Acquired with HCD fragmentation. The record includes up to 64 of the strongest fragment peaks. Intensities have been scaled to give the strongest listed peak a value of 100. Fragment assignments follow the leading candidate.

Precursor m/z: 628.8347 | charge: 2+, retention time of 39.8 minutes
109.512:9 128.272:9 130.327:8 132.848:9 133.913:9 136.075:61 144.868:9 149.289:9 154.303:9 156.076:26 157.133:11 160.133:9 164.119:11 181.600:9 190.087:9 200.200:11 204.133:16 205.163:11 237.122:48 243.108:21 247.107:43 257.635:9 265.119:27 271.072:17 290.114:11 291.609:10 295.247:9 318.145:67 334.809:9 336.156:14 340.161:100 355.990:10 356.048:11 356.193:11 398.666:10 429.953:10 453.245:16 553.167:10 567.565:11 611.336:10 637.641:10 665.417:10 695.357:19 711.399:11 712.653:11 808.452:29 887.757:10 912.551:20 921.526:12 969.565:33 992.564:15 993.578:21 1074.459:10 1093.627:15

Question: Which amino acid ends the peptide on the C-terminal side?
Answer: H (histidine).

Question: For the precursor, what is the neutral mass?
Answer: 1255.655 Da. Working: subtract the proton mass 1.00728 from the m/z, then multiply by 2.

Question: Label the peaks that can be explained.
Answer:
y3+: 340.161
b3-H2O+: 318.145
immonium Y: 136.075
a2+: 237.122
b2-H2O+: 247.107
b2+: 265.119
y1+: 156.076
y2+: 243.108
y6+: 695.357
y4+: 453.245
y9+: 992.564
b3+: 336.156
y8+: 921.526
int. LNQ: 356.193

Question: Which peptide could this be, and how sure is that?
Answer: YTAILNQIPSH (confidence 99%)